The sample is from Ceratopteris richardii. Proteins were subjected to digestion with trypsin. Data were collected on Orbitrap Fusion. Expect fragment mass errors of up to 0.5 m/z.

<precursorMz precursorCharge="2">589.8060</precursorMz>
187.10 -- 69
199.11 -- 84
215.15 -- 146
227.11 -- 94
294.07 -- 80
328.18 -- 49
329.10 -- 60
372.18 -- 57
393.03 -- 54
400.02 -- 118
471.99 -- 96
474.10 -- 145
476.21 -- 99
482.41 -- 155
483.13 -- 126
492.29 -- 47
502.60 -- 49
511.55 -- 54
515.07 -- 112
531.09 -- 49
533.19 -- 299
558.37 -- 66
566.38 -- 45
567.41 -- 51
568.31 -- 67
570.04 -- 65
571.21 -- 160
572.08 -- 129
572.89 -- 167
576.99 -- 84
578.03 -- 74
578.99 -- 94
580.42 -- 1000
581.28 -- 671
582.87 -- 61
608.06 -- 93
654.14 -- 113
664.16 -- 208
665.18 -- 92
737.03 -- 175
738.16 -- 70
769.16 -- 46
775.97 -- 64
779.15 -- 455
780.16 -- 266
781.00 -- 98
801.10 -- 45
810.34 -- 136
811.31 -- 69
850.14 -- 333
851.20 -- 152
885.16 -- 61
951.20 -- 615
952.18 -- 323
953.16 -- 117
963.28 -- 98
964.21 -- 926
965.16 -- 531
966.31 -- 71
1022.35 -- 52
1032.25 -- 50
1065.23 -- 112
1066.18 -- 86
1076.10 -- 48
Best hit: ITNADGDVVFK
ID confidence: 99%
Mods: none | Share of listed intensity explained: 52% | Backbone bonds with an ion: 8 of 10 | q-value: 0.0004 | Protein match: Uncharacterized protein (KP509_24G020900, A0A8T2RT30)
Peak assignments: 187.10 is a2+, 294.07 is y2+, 329.10 is b3+, 372.18 is a4+, 393.03 is y3+, 400.02 is b4+, 474.10 is y4-H2O+, 515.07 is b5+, 533.19 is y10++, 580.42 is precursor-H2O++, 664.16 is y6+, 665.18 is y6+ M+1, 769.16 is b8-NH3+, 779.15 is y7+, 780.16 is y7+ M+1, 850.14 is y8+, 851.20 is y8+ M+1, 885.16 is b9+, 964.21 is y9+, 965.16 is y9+ M+1, 1032.25 is b10+, 1065.23 is y10+, 1066.18 is y10+ M+1